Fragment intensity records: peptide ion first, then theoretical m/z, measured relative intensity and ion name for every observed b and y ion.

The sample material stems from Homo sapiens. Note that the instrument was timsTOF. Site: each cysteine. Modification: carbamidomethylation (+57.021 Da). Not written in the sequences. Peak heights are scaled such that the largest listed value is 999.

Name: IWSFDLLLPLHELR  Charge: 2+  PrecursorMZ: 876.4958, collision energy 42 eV
> 288.203/190 <y2>
> 300.171/263 <b2>
> 387.203/180 <b3>
> 417.246/384 <y3>
> 534.271/273 <b4>
> 554.305/304 <y4>
> 649.298/318 <b5>
> 667.389/235 <y5>
> 762.382/401 <b6>
> 764.441/999 <y6>
> 875.466/118 <b7>
> 877.525/553 <y7>
> 988.550/142 <b8>
> 990.609/169 <y8>
> 1103.693/118 <y9>
> 1218.720/252 <y10>
> 1365.789/128 <y11>
> 1452.821/532 <y12>
> 1464.789/138 <b12>

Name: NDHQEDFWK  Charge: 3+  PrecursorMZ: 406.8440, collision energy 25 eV
> 298.147/285 <y4^2>
> 333.192/456 <y2>
> 367.136/202 <b3>
> 480.261/999 <y3>
> 495.195/294 <b4>
> 495.227/311 <y7^2>
> 595.287/193 <y4>
> 724.330/197 <y5>
> 739.264/215 <b6>
> 852.389/219 <y6>

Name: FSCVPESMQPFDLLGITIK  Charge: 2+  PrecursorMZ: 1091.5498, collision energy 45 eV
> 361.245/999 <y3>
> 395.138/428 <b3>
> 494.207/549 <b4>
> 531.350/335 <y5>
> 644.434/385 <y6>
> 720.302/557 <b6>
> 757.518/307 <y7>
> 807.334/314 <b7>
> 872.545/328 <y8>
> 938.375/193 <b8>
> 1066.433/314 <b9>
> 1116.666/278 <y10>
> 1244.725/357 <y11>
> 1375.765/264 <y12>
> 1462.797/278 <y13>
> 1688.893/378 <y15>